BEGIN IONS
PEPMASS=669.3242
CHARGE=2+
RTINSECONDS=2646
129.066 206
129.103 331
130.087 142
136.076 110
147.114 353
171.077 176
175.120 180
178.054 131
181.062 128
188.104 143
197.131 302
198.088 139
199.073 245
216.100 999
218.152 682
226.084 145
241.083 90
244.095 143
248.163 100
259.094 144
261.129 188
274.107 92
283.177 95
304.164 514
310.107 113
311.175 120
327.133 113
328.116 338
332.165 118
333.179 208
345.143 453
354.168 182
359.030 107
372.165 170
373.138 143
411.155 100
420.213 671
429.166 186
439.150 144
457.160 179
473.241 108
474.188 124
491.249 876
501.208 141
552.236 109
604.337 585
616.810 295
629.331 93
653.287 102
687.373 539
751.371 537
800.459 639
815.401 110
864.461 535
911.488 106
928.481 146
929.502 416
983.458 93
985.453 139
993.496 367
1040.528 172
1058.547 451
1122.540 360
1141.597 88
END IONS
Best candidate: TNEELM[Oxidation]IASDAK (almost certain, 99%)
Mods: oxidation on M6; Precursor error: +11.8 ppm; Matched intensity: 71%; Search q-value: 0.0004; Neutral mass: 1336.634 Da
Peak identities:
b2	216.100
y5	491.249
y2	218.152
y4	420.213
y8-64	800.459
y6	604.337
y7-64	687.373
y7	751.371
y8	864.461
b3	345.143
y10-64	1058.547
y9-64	929.502
y9	993.496
y10	1122.540
y1	147.114
b3-17	328.116
y1-18	129.103
b2-17	199.073
y3	333.179
int. LM[Oxidation]	261.129
b4-17	457.160
int. NE-18	226.084
int. EE	259.094
int. NE	244.095
a2	188.104
int. NEE	373.138
y1-17	130.087
b2-18	198.088
b4	474.188
int. M[Oxidation]IA	332.165
b3-18	327.133
y5-18	473.241
int. ASD	274.107
int. EE-18	241.083

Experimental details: Protease: trypsin. Run on Orbitrap Fusion Lumos, fragmented with HCD.